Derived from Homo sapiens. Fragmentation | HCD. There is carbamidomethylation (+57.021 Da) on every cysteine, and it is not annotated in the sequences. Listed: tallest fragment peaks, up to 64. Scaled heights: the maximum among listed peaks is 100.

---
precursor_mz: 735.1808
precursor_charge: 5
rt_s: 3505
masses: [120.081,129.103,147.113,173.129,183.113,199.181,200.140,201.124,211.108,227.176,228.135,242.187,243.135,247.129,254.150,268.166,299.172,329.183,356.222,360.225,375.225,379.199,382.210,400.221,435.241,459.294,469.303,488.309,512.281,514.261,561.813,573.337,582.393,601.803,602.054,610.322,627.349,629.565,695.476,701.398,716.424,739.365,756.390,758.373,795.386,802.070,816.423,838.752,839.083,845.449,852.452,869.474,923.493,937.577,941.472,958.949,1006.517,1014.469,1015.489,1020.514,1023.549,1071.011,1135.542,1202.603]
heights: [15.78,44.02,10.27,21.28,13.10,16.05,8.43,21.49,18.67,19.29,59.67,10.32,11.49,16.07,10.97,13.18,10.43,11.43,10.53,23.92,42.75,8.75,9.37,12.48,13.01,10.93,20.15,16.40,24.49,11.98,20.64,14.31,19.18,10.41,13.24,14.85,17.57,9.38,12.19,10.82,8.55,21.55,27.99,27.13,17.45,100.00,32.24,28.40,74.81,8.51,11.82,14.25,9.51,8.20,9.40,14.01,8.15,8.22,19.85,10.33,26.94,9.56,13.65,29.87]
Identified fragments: 247.129 is y2 +DI, 375.225 is y3 +K, 488.309 is y4 +I, 716.424 is y6 +EV, 1202.603 is y20^2, 802.070 is y20^3, 228.135 is b2 +LN, 299.172 is b3 +A, 400.221 is b4 +T, 514.261 is b5 +N, 627.349 is b6 +I, 756.390 is b7 +E, 869.474 is b8 +L, 211.108 is b2-17, 382.210 is b4-18, 610.322 is b6-17, 739.365 is b7-17, 852.452 is b8-17, 923.493 is b9-17, 1023.549 is b10-18, 200.140 is a2, 173.129 is internal TV-28, 183.113 is internal TV-18, 201.124 is internal TV, 242.187 is internal IK, 243.135 is internal IE, 329.183 is internal TNI, 356.222 is internal IEL, 120.081 is F immonium
Top hit: LNATNIELATVQPGQNFHMFTKEELEEVIKDI, 90%
Modified residues: none
Formula: C163H259N41O53S
Mass error: +3.4 ppm
Explained intensity: 50%
Protein match: Proteasome subunit alpha type-5 (PSMA5, P28066)
Species: Homo sapiens
Neutral mass: 3670.868 Da
Order not shown by the fragments: L1-N2, A9-Q12, P13-E26, E27-V28, D31-I32